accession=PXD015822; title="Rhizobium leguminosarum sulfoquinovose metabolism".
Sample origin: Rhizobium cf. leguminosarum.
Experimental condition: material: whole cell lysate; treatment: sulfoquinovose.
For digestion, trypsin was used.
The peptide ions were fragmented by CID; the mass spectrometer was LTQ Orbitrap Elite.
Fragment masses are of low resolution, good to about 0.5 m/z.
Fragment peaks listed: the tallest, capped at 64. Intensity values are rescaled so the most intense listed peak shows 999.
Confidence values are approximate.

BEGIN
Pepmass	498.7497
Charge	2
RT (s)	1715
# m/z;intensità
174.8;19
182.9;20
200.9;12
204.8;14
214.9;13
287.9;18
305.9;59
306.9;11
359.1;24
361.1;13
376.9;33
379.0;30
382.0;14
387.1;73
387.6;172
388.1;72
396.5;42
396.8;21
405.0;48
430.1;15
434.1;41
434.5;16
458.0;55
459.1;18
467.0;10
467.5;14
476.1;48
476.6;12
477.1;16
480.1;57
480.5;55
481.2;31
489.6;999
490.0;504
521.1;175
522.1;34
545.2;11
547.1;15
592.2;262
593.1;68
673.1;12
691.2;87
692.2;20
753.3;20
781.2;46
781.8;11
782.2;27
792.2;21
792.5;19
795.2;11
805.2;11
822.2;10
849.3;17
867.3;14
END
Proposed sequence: FGTVASQMR
Estimated confidence: confident
Mods: none
Formula: C42H69N13O13S
Calculated mass: 995.4859 Da
Precursor mass error: -1.0 ppm
Bond coverage: 4 of 8
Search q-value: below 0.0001
Peak labels:
489.6 p-H2O++
592.2 y(5)+
521.1 y(4)+
387.6 y(7)-H2O++
691.2 y(6)+ or b(7)+
387.1 b(4)-H2O+
593.1 y(5)+ iso1
458.0 b(5)-H2O+
476.1 b(5)+
405.0 b(4)+
396.5 y(7)++
434.1 y(3)+
522.1 y(4)+ iso1
792.2 y(7)+
459.1 b(5)-H2O+ iso1